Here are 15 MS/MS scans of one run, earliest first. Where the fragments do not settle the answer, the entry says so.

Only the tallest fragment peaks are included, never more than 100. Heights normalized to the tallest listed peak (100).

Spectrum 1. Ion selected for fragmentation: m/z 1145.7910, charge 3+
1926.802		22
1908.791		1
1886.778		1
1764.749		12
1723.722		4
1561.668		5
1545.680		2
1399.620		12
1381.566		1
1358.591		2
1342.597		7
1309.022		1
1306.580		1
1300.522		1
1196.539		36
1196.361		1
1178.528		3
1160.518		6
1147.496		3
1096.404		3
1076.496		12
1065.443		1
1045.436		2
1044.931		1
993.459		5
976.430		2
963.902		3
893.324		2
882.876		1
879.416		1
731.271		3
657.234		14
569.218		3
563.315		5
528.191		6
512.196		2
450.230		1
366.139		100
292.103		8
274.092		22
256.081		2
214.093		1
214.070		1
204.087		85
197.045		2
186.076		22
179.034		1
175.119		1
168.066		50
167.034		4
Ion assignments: 366.139 -> HexHexNAc, 204.087 -> HexNAc, 168.066 -> HexNAc-2H2O, 1196.539 -> Y1+, 186.076 -> HexNAc-H2O, 1399.620 -> Y2+, 1342.597 -> Y1+Fuc+, 528.191 -> Hex2HexNAc, 993.459 -> Y0+, 563.315 -> y5+, 1561.668 -> Y3+, 1723.722 -> Y4+, 1545.680 -> Y2+Fuc+, 512.196 -> HexHexNAcFuc, 879.416 -> y8+, 450.230 -> y4+, 175.119 -> y1+
Suggested sequence: NNSDISSTR with an N-glycan of about 2442 Da, composition not settled
Probability correct: 90%
Could also be: none in contention
Observed mass: 3434.351 Da

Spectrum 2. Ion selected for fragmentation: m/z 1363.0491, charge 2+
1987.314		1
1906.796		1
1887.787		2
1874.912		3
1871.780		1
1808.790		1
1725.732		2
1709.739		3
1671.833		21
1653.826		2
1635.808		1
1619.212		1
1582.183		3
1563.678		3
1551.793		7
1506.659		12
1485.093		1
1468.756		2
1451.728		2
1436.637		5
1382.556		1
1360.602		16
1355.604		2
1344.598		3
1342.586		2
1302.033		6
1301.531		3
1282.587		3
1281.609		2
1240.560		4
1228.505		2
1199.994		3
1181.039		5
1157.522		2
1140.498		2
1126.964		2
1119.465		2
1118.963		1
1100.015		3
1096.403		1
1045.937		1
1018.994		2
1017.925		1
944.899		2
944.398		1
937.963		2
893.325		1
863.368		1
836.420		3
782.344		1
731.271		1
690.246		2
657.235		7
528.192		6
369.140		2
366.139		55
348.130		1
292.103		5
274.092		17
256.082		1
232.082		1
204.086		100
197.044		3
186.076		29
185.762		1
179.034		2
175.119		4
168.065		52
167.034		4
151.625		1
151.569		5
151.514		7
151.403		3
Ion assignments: none
Suggested sequence: unknown
Observed mass: 2724.084 Da

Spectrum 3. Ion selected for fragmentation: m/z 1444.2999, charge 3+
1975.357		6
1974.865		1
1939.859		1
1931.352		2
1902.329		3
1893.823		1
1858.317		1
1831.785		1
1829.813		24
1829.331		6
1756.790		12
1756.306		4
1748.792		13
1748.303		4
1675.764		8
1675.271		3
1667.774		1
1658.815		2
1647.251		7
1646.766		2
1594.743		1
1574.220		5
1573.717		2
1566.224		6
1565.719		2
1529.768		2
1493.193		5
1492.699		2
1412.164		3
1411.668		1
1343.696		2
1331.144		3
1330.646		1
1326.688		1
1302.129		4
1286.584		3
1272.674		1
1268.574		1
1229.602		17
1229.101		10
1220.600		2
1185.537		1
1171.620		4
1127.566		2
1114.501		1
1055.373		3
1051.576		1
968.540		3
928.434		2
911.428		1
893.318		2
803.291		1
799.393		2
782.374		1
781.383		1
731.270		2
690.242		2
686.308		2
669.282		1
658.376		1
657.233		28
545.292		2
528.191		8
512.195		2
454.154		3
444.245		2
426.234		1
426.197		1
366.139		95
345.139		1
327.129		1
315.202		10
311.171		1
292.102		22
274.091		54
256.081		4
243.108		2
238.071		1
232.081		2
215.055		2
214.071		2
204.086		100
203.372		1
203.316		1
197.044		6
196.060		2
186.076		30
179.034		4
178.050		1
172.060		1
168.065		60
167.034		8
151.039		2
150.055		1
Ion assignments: 204.086 -> HexNAc, 366.139 -> HexHexNAc, 168.065 -> HexNAc-2H2O, 186.076 -> HexNAc-H2O, 1229.602 -> Y1++ iso1, 1229.101 -> Y1++, 315.202 -> y3+, 528.191 -> Hex2HexNAc, 1493.193 -> Y4++ iso1, 1574.220 -> Y5++ iso1, 1302.129 -> Y1+Fuc++, 1331.144 -> Y2++ iso1, 968.540 -> y9+, 1412.164 -> Y3++ iso1, 1286.584 -> b13+, 545.292 -> y5+, 799.393 -> b8+, 243.108 -> internal NQ, 1492.699 -> Y4++, 1127.566 -> Y0++, 686.308 -> b7+, 1573.717 -> Y5++, 928.434 -> b9+, 512.195 -> HexHexNAcFuc, 444.245 -> y4+, 311.171 -> internal PVN, 658.376 -> y6+, 426.234 -> y4-H2O+, 669.282 -> b7-NH3+, 327.129 -> b4-H2O+, 1114.501 -> b11+, 1185.537 -> b12+, 426.197 -> b5-H2O+, 1268.574 -> b13-H2O+, 1330.646 -> Y2++, 1411.668 -> Y3++, 782.374 -> b8-NH3+, 1326.688 -> y13+, 345.139 -> b4+, 781.383 -> b8-H2O+, 1051.576 -> y10-H2O+
Suggested sequence: ADGTVNQIEGEATPVNLTEPAK plus an N-glycan near 2077 Da; its composition is open
Probability correct: 90%
Could also be: none in contention
Observed mass: 4329.878 Da

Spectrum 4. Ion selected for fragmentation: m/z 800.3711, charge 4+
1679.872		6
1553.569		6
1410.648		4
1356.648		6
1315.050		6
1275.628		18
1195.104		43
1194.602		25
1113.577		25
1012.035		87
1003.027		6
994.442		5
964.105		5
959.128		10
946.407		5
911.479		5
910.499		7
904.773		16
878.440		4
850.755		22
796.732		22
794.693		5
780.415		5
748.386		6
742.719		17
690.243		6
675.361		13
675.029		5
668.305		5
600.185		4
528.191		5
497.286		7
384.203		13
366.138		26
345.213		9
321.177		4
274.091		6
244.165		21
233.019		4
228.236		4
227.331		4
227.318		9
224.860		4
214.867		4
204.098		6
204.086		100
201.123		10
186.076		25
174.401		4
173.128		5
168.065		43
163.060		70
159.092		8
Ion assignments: 204.086 -> HexNAc, 1012.035 -> Y1++, 1195.104 -> Y3++ iso1, 168.065 -> HexNAc-2H2O, 366.138 -> HexHexNAc, 1113.577 -> Y2++, 186.076 -> HexNAc-H2O, 1194.602 -> Y3++, 796.732 -> Y3+++, 850.755 -> Y4+++, 244.165 -> y2+, 1275.628 -> Y4++, 742.719 -> Y2+++, 904.773 -> Y5+++, 384.203 -> b3+, 345.213 -> y3+, 159.092 -> imm(W), 910.499 -> Y0++, 497.286 -> b4+, 1356.648 -> Y5++, 748.386 -> b6+, 528.191 -> Hex2HexNAc, 675.029 -> Y1+++
Suggested sequence: VFHIHN(+1378.48)ESWVLLTPK
Probability correct: 90%
Could also be: none in contention
Formula: C139H216N24O61
Bond coverage: 5 of 14
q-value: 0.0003
Observed mass: 3197.455 Da

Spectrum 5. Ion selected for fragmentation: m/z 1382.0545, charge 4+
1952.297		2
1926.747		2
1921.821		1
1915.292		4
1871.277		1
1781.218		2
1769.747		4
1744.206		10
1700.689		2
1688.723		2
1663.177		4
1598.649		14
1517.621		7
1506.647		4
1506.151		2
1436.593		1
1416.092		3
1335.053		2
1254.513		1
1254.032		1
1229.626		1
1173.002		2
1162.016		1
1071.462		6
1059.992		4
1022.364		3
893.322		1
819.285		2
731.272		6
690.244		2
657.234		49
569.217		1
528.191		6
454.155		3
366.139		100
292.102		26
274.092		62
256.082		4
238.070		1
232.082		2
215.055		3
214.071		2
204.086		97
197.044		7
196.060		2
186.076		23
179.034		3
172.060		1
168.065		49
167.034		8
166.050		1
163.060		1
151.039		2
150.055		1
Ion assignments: none
Suggested sequence: unassigned
Observed mass: 5524.189 Da

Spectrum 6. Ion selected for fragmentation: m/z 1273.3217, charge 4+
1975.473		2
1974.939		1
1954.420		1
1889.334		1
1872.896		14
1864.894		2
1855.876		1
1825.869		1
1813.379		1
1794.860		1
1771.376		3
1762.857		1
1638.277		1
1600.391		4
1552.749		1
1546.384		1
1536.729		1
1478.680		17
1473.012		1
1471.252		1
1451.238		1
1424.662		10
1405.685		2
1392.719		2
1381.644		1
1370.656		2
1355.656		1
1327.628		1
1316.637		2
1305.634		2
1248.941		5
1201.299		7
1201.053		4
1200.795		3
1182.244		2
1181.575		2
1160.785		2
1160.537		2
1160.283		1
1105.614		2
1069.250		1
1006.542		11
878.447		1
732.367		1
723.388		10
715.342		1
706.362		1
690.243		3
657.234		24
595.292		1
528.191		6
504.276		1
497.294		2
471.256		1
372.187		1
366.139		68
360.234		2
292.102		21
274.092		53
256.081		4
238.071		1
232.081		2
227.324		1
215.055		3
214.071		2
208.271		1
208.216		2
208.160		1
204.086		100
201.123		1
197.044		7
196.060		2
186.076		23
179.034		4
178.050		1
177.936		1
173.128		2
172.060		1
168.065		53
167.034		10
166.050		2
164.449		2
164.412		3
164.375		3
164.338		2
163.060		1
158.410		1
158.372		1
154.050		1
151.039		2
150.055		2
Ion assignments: 204.086 -> HexNAc, 366.139 -> HexHexNAc, 168.065 -> HexNAc-2H2O, 274.092 -> NeuAc-H2O, 657.234 -> HexHexNAcNeuAc, 186.076 -> HexNAc-H2O, 292.102 -> NeuAc, 1478.680 -> Y5+++, 1872.896 -> Y1++, 1006.542 -> y9+, 723.388 -> y6+, 1424.662 -> Y4+++, 528.191 -> Hex2HexNAc, 1248.941 -> Y1+++, 1771.376 -> Y0++, 1105.614 -> y10+, 173.128 -> a2+, 497.294 -> y4+, 1370.656 -> Y3+++, 1405.685 -> y26++, 1305.634 -> y24++, 1392.719 -> y13+, 360.234 -> y3+, 1316.637 -> Y2+++, 471.256 -> b5+, 201.123 -> b2+, 706.362 -> y6-NH3+, 1552.749 -> y14+, 372.187 -> b4+, 715.342 -> b7-NH3+, 732.367 -> b7+
Suggested sequence: SLGNVN(+1548.54)FTVSAEALESQELC(+57.02)GTEVPSVPEHGRK
Probability correct: 90%
Could also be: none in contention
Formula: C209H337N47O97S
Bond coverage: 12 of 32
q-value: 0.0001
Observed mass: 5089.258 Da

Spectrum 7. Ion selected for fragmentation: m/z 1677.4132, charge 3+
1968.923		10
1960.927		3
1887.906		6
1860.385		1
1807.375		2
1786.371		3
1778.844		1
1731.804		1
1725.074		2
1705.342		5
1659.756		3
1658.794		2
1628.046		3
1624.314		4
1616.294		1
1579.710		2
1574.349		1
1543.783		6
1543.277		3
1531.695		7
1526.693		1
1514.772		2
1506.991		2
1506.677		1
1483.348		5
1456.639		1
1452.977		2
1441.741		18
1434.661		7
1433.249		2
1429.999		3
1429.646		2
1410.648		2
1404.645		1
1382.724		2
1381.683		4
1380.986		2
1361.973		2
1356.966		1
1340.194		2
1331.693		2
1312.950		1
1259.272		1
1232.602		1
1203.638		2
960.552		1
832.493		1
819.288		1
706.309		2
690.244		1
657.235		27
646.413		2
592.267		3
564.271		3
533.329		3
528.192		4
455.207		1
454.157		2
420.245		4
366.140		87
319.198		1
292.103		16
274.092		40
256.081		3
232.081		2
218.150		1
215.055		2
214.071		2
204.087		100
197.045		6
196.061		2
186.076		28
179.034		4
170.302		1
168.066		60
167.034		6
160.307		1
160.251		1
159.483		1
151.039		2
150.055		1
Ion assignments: 204.087 -> HexNAc, 366.140 -> HexHexNAc, 168.066 -> HexNAc-2H2O, 274.092 -> NeuAc-H2O, 186.076 -> HexNAc-H2O, 657.235 -> HexHexNAcNeuAc, 1441.741 -> Y1++, 292.103 -> NeuAc, 1543.783 -> Y2++ iso1, 1705.342 -> Y4++, 420.245 -> y4+, 528.192 -> Hex2HexNAc, 1624.314 -> Y3++, 533.329 -> y5+, 1786.371 -> Y5++, 1543.277 -> Y2++, 564.271 -> a5+, 592.267 -> b5+, 1340.194 -> Y0++, 1514.772 -> Y1+Fuc++, 1203.638 -> y10+, 646.413 -> y6+, 706.309 -> b6+, 319.198 -> y3+, 832.493 -> y7+, 218.150 -> y2+, 960.552 -> y8+, 455.207 -> b4+
Suggested sequence: MVSHHN(+2350.83)LTTGATLINEQWLLTTAK
Probability correct: 90%
Could also be: none in contention
Formula: C208H337N39O101S
Bond coverage: 11 of 23
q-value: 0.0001
Observed mass: 5029.218 Da

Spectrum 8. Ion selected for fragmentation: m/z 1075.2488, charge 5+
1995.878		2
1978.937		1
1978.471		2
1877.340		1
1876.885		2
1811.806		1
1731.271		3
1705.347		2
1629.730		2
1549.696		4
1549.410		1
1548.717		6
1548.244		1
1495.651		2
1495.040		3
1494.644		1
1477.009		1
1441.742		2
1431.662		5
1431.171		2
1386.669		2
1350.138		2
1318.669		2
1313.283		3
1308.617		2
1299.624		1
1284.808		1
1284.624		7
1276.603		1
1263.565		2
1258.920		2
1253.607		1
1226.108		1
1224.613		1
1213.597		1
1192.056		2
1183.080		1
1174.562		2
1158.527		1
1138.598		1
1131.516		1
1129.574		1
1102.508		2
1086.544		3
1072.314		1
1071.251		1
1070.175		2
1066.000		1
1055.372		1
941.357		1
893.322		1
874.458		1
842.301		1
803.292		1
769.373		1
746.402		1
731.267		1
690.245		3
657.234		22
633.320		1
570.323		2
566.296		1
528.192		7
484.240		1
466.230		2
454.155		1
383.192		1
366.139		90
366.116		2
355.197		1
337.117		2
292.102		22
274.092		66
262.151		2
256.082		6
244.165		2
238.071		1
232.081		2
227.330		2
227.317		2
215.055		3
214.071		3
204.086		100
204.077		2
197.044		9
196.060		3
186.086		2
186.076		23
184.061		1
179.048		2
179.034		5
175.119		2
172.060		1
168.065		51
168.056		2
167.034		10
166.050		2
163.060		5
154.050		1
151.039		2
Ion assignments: 204.086 -> HexNAc, 366.139 -> HexHexNAc, 274.092 -> NeuAc-H2O, 168.065 -> HexNAc-2H2O, 186.076 -> HexNAc-H2O, 657.234 -> HexHexNAcNeuAc, 292.102 -> NeuAc, 1284.624 -> Y1++, 528.192 -> Hex2HexNAc, 262.151 -> y2+, 175.119 -> y1+, 186.086 -> internal NA, 746.402 -> y6+, 1183.080 -> Y0++, 633.320 -> y5+, 874.458 -> y7+
Suggested sequence: AALAAFNAQNNGSNFQLEEISR carrying about 3007 Da of N-glycan of unsettled composition
Probability correct: 90%
Could also be: none in contention
Observed mass: 5371.208 Da

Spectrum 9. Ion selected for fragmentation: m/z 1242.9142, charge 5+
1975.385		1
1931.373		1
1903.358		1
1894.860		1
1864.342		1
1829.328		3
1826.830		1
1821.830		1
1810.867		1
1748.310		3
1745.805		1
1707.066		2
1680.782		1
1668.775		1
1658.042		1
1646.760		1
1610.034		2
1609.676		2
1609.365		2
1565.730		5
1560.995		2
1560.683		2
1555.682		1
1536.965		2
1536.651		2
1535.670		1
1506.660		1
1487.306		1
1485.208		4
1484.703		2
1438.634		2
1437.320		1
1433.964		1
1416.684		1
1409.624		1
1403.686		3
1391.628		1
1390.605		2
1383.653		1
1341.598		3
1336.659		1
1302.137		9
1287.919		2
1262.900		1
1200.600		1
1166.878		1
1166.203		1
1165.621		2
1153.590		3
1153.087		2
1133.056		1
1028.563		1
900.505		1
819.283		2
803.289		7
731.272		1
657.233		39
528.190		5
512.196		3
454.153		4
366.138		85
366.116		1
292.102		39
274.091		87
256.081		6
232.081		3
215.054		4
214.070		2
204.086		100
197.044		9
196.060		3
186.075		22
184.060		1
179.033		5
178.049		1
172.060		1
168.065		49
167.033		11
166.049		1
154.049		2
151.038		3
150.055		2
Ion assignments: none
Suggested sequence: no confident match
Observed mass: 6209.535 Da

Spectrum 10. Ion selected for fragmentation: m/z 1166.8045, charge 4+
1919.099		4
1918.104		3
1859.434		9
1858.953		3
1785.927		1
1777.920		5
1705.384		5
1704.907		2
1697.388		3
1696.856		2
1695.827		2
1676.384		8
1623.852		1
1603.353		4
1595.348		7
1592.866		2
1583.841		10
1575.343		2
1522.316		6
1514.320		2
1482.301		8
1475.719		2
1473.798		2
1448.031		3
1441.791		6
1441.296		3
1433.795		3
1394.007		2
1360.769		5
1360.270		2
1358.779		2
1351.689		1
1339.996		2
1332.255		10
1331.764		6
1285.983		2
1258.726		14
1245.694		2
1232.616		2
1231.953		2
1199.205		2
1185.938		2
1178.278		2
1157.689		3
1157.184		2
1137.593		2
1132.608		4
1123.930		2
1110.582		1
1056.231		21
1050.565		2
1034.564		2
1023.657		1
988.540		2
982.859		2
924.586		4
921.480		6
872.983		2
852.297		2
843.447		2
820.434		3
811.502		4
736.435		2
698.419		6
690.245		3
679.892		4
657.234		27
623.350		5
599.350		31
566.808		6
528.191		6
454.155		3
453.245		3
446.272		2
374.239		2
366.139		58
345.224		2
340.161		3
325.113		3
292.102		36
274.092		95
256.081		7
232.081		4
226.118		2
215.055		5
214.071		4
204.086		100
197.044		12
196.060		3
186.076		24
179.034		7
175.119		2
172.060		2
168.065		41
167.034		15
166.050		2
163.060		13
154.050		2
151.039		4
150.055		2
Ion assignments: 204.086 -> HexNAc, 274.092 -> NeuAc-H2O, 366.139 -> HexHexNAc, 168.065 -> HexNAc-2H2O, 292.102 -> NeuAc, 599.350 -> y5+, 657.234 -> HexHexNAcNeuAc, 186.076 -> HexNAc-H2O, 1258.726 -> Y1++, 1332.255 -> Y1+Fuc++ iso1, 528.191 -> Hex2HexNAc, 1441.791 -> Y3++ iso1, 1331.764 -> Y1+Fuc++, 698.419 -> y6+, 1522.316 -> Y4++, 1360.769 -> Y2++ iso1, 811.502 -> y7+, 1603.353 -> Y5++, 924.586 -> y8+, 453.245 -> internal PQNL, 340.161 -> internal PQN, 1441.296 -> Y3++, 1157.689 -> Y0++ iso1, 374.239 -> y3+, 1360.270 -> Y2++, 1157.184 -> Y0++, 226.118 -> internal PQ, 1023.657 -> y9+
Suggested sequence: VGQLQLSHN(+2350.83)LSLVILVPQNLK
Probability correct: 90%
Could also be: none in contention
Formula: C195H327N35O94
Bond coverage: 6 of 20
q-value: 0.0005
Observed mass: 4663.189 Da

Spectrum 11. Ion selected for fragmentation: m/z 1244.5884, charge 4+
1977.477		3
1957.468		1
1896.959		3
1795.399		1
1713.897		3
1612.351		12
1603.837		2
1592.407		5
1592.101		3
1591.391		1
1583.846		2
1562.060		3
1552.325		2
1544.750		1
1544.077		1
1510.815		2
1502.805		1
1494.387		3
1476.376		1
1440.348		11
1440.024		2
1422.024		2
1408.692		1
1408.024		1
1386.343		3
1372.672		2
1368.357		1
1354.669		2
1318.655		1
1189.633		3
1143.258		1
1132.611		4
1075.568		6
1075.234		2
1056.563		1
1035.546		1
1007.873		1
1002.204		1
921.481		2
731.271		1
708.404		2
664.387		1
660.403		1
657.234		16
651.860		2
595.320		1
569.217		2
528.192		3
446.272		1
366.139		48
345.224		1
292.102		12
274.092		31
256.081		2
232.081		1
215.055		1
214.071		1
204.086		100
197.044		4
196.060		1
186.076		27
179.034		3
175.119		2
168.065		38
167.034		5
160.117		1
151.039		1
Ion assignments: none
Suggested sequence: none found
Observed mass: 4974.324 Da

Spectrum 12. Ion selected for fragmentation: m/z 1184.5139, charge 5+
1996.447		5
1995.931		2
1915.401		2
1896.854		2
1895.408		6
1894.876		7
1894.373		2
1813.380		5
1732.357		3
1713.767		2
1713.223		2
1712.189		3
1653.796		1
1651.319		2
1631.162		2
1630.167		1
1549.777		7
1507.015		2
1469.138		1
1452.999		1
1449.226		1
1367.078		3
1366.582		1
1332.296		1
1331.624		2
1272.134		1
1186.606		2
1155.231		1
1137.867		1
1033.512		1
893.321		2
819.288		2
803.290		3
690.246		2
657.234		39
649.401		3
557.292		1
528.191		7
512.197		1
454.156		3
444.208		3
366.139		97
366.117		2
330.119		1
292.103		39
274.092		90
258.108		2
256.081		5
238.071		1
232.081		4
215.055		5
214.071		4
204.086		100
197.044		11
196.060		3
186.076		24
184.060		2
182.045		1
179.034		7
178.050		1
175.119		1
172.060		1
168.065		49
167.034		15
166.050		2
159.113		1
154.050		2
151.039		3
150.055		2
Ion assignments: none
Suggested sequence: none found
Observed mass: 5917.533 Da

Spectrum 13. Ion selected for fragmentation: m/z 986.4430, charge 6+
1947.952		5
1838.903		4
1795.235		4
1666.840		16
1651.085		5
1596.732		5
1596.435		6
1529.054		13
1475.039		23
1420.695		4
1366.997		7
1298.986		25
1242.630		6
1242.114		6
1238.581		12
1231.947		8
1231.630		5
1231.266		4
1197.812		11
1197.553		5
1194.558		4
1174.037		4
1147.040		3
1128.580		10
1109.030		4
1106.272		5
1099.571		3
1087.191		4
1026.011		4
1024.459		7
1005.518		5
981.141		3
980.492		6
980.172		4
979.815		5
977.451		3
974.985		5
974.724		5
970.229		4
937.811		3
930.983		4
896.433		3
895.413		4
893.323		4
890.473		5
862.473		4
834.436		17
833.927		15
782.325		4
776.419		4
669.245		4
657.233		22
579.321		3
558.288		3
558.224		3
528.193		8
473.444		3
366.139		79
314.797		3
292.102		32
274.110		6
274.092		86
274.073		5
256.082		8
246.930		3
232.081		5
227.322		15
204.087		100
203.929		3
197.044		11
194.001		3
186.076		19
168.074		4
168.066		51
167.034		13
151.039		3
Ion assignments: 204.087 -> HexNAc, 274.092 -> NeuAc-H2O, 366.139 -> HexHexNAc, 168.066 -> HexNAc-2H2O, 292.102 -> NeuAc, 1298.986 -> Y1+++, 657.233 -> HexHexNAcNeuAc, 186.076 -> HexNAc-H2O, 1666.840 -> y14+, 833.927 -> y14++, 1128.580 -> y9+, 528.193 -> Hex2HexNAc, 1024.459 -> b9+, 1005.518 -> y17++, 1106.272 -> Y4++++, 1947.952 -> Y1++, 890.473 -> y15++, 1231.266 -> Y0+++, 1420.695 -> Y3+++, 862.473 -> y7+, 895.413 -> b8+, 782.325 -> b7+, 1194.558 -> b11+, 669.245 -> b6+
Suggested sequence: ADTHDEILEGLNFNLTEIPEAQIHEGFQELLR plus an N-glycan near 2222 Da; its composition is open
Probability correct: 90%
Could also be: none in contention
Observed mass: 5912.614 Da

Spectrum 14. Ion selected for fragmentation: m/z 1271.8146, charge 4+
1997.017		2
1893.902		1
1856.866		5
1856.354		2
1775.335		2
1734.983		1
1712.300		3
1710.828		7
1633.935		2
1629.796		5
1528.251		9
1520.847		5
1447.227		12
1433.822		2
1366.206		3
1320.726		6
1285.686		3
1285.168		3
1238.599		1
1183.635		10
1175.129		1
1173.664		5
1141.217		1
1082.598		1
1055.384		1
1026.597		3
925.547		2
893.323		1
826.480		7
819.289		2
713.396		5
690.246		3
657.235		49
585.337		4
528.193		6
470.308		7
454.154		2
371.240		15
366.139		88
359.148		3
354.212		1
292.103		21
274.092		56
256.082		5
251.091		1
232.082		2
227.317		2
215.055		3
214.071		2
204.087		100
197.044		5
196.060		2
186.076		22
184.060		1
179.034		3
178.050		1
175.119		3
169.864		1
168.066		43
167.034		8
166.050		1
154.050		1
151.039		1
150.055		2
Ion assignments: 204.087 -> HexNAc, 366.139 -> HexHexNAc, 274.092 -> NeuAc-H2O, 657.235 -> HexHexNAcNeuAc, 168.066 -> HexNAc-2H2O, 186.076 -> HexNAc-H2O, 292.103 -> NeuAc, 371.240 -> y3+, 1447.227 -> Y4++, 1183.635 -> Y1++, 1528.251 -> Y5++, 470.308 -> y4+, 826.480 -> y7+, 528.193 -> Hex2HexNAc, 1320.726 -> y11+, 1173.664 -> y10+, 713.396 -> y6+, 1520.847 -> y13+, 585.337 -> y5+, 1026.597 -> y9+, 1366.206 -> Y3++, 1285.168 -> Y2++, 175.119 -> y1+, 925.547 -> y8+, 1633.935 -> y14+, 1433.822 -> y12+, 1734.983 -> y15+, 354.212 -> y3-NH3+
Suggested sequence: VSNQTLSLFFTVLQDVPVR plus an N-glycan near 2920 Da; its composition is open, taking the precursor as the M+1 isotope peak
Probability correct: 90%
Could also be: none in contention
Observed mass: 5083.229 Da

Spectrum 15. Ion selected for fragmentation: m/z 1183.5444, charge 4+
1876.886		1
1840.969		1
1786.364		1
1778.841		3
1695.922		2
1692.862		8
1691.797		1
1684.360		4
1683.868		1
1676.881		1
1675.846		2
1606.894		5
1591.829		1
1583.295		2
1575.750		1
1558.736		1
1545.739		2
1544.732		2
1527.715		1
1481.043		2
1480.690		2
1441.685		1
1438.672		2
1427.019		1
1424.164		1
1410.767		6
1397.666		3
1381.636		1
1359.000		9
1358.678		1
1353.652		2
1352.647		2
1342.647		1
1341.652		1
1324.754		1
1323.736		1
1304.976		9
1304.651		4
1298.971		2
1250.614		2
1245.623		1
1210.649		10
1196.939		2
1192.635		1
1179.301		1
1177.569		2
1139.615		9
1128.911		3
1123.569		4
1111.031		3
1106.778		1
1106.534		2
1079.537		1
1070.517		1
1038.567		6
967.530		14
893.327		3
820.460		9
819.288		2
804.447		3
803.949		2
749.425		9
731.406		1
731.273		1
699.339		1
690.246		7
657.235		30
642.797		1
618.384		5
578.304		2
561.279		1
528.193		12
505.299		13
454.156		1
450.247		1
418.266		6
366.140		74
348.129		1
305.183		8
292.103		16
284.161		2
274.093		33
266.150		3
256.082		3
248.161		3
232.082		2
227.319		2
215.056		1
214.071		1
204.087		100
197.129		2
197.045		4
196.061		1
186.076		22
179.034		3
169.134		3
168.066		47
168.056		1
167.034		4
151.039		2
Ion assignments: 204.087 -> HexNAc, 366.140 -> HexHexNAc, 168.066 -> HexNAc-2H2O, 274.093 -> NeuAc-H2O, 657.235 -> HexHexNAcNeuAc, 186.076 -> HexNAc-H2O, 292.103 -> NeuAc, 967.530 -> y9+, 505.299 -> y5+, 528.193 -> Hex2HexNAc, 1210.649 -> y12+, 1304.976 -> Y4+++ iso1, 1139.615 -> y11+, 749.425 -> y7+, 820.460 -> y8+, 305.183 -> y3+, 1692.862 -> Y1++, 1038.567 -> y10+, 418.266 -> y4+, 1410.767 -> y14+, 1606.894 -> y16+, 618.384 -> y6+, 1304.651 -> Y4+++, 248.161 -> y2+, 169.134 -> internal PV-CO, 804.447 -> y16++ iso1, 266.150 -> internal SPV-H2O, 1128.911 -> Y1+++, 197.129 -> internal PV, 1250.614 -> Y3+++, 578.304 -> b5+, 803.949 -> y16++, 284.161 -> internal SPV, 1177.569 -> b11-NH3+, 1676.881 -> y17-NH3+, 561.279 -> b5-NH3+, 1558.736 -> b14-NH3+, 1342.647 -> b12+ iso1, 1323.736 -> y13+, 1192.635 -> y12-H2O+, 450.247 -> b4+, 1341.652 -> b12+, 1575.750 -> b14+
Suggested sequence: QLAHQSN(+1548.54)STNIFFSPVSIATAFAMLSLGTK at M+1
Probability correct: 90%
Could also be: none in contention
Formula: C202H321N41O86S
Bond coverage: 17 of 29
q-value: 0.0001
Observed mass: 4730.148 Da (M+1 peak)

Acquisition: The sample: material: plasma. Proteolysis was carried out with trypsin. The technique used to fragment the peptides was HCD.